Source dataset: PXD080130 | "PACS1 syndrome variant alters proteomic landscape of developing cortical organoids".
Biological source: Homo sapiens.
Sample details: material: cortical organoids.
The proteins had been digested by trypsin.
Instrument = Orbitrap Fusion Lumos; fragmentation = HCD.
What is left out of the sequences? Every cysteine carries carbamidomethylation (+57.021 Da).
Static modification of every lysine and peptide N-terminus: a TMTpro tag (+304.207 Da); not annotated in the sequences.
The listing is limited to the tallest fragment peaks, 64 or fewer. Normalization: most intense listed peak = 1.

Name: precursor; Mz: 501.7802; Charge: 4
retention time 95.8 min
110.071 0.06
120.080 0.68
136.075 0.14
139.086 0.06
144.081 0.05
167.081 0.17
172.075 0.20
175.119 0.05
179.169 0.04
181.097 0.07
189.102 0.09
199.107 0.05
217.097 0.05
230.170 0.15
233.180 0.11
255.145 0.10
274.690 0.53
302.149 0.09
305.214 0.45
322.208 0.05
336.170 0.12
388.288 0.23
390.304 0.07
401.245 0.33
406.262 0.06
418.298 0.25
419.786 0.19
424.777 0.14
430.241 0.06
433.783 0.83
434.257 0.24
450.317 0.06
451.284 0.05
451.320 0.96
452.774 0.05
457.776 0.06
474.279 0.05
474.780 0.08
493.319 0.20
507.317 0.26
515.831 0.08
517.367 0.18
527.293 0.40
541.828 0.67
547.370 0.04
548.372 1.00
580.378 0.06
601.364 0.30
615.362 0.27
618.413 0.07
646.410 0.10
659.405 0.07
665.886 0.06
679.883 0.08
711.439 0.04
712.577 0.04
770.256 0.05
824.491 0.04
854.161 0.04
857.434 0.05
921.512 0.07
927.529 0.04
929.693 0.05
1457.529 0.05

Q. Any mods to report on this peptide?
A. Yes, the peptide bears phosphorylation on S4.

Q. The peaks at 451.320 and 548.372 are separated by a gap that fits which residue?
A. Measured gap 97.052 versus residue mass 97.053: a match to proline (P).

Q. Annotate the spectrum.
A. 451.320 -> y1, 548.372 -> y2, 274.690 -> y2^2, 824.491 -> y4, 434.257 -> b1, 433.783 -> b2^2, 507.317 -> b3^2, 659.405 -> y3-18, 424.777 -> b2-18^2, 541.828 -> b4-98^2, 615.362 -> b5-98^2, 679.883 -> b6-98^2, 406.262 -> a1, 580.378 -> KF internal, 120.080 -> immonium F, 305.214 -> cleaved tag

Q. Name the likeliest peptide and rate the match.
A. EKFS[+79.9663]FEPK 0.99